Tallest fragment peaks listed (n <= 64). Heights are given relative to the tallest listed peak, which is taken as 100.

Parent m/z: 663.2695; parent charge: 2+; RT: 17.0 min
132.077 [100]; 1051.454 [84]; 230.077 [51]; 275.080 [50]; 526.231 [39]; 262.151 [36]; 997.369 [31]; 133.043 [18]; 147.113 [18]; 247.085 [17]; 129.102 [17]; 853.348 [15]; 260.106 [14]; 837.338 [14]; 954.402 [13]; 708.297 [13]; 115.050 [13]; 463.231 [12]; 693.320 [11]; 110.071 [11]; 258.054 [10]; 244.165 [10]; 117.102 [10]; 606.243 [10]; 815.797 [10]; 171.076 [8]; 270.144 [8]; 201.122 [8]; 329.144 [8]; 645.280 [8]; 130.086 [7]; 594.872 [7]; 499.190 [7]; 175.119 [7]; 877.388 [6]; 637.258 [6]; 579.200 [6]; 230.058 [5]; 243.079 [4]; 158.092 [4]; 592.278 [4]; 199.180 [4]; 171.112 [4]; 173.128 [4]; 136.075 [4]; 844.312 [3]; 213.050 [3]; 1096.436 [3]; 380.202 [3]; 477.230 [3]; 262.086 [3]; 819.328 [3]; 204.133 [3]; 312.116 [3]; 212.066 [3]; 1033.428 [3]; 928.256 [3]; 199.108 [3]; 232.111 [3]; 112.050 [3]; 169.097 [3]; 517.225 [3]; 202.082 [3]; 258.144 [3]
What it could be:
* NC[+57.0215]PTC[+57.0215]TEGC[+57.0215]VK (confident)
Modifications: carbamidomethylation on C2, carbamidomethylation on C5 and carbamidomethylation on C9 | Elemental formula: C50H84N16O20S3 | Mass error: +2.6 ppm | Explained intensity: 41% | Bonds covered: 8 of 10 | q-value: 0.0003 | From protein: VSP AS8 (GL50803_0050143, A0A644F438) | Position in protein: 491-501 | Observed mass: 1324.524 Da
Fragment matches:
* 147.113 = y1
* 463.231 = y4
* 592.278 = y5
* 693.320 = y6
* 853.348 = y7
* 954.402 = y8
* 1051.454 = y9
* 526.231 = y9(2+)
* 606.243 = y10(2+)
* 275.080 = b2
* 129.102 = y1-H2O
* 130.086 = y1-NH3
* 1033.428 = y9-H2O
* 517.225 = y9-H2O(2+)
* 258.054 = b2-NH3
* 247.085 = a2
* 133.043 = C(cam) immonium

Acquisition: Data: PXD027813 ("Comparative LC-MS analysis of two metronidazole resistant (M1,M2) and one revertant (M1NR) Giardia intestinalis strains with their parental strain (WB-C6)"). Material from Giardia lamblia ATCC 50803 was analysed. Proteomic comparison of two UV-mutagenesis-derived, in vitro selected metronidazole-resistant Giardia intestinalis lines (M1, M2) and a spontaneous sensitive revertant (M1NR) with their parental line WB-C6, to find changes underlying metronidazole resistance. Four replicates per line were grown without metronidazole; M1 was also grown with 20 µM metronidazole. Recorded for this sample: material: trophozoite cells; medium: TYI-S-33; strain: WB-C6; genotype: parental, metronidazole sensitive. Digested with trypsin. How were the spectra acquired? On Q Exactive Plus, using HCD.